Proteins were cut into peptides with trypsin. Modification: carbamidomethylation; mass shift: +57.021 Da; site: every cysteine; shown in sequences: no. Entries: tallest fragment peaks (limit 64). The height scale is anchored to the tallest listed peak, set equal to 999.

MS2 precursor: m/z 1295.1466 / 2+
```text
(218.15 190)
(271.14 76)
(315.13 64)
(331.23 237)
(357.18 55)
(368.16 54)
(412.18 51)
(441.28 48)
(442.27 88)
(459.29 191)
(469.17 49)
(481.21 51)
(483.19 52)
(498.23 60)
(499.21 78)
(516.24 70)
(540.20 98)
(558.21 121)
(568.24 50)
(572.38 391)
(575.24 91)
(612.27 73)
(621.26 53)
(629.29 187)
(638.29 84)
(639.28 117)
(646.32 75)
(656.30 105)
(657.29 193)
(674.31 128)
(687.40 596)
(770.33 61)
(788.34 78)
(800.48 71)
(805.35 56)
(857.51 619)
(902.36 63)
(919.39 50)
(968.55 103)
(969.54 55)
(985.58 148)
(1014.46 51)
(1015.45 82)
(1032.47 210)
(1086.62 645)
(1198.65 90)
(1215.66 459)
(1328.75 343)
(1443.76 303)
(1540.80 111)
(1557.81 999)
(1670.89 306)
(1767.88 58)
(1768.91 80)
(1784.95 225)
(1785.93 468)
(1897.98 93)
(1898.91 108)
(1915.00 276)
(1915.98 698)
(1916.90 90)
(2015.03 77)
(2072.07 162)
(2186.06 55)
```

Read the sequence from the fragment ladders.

The precursor is at m/z 1295.1466, its charge is 2+, and its neutral mass is 2588.279 Da.

y ions read from the C-terminal end; the starting point is water plus a proton (19.018):
y2 218.15: +199.13 = a gap (could be A + K, in either order)
y3 331.23: +113.08 = L/I
y4 459.29: +128.06 = Q
y5 572.38: +113.09 = L/I
y6 687.40: +115.02 = D
y7 800.48: +113.08 = L/I
y8 857.51: +57.03 = G
y9 985.58: +128.07 = Q
y10 1086.62: +101.04 = T
y11 1215.66: +129.04 = E
y12 1328.75: +113.09 = L/I
y13 1443.76: +115.01 = D
y14 1557.81: +114.05 = N
y15 1670.89: +113.08 = L/I
y17 1915.98: +245.09 = a gap (could be M + N, in either order)
y ion 2072.07: +156.09 = a gap (could be R, or G + V, in either order)
From the last y ion to the intact peptide (MH+): 517.22 = residues left unassigned

b series from the N-terminal end, starting value H+ (1.007):
b ion 575.24: +574.23 = residues left unassigned
b ion 674.31: +99.07 = V
b ion 805.35: +131.04 = M
b ion 919.39: +114.04 = N
b ion 1032.47: +113.08 = L/I

The complement of y 2072.07 lies 57.02 from b 575.24: G

Together the steps give [gap 517.22]GVMNLNDLETQGLDLQL[gap 199.13], with each open stretch written as its mass. L = Leu or Ile.

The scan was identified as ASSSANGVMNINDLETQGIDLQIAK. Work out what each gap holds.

Gap 517.22 -> ASSSAN (517.213)
Gap 199.13 -> AK (199.132)
The peptide's calculated mass is 2588.275 Da.

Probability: 99%
Annotation:
y2: 218.15
int NGV: 271.14
b4-H2O: 315.13
y3: 331.23
int DLQ: 357.18
y4-H2O: 441.28
y4-NH3: 442.27
y4: 459.29
b7-NH3: 558.21
y5: 572.38
b7: 575.24
a8: 646.32
b8-H2O: 656.30
b8-NH3: 657.29
b8: 674.31
y6: 687.40
y7: 800.48
b9: 805.35
y8: 857.51
b10-NH3: 902.36
b10: 919.39
y9-NH3: 968.55
y9: 985.58
b11-H2O: 1014.46
b11-NH3: 1015.45
b11: 1032.47
y10: 1086.62
y11: 1215.66
y12: 1328.75
y13: 1443.76
y14-NH3: 1540.80
y14: 1557.81
y15: 1670.89
y16: 1784.95
y17-H2O: 1897.98
y17: 1915.98
y18: 2015.03
y19: 2072.07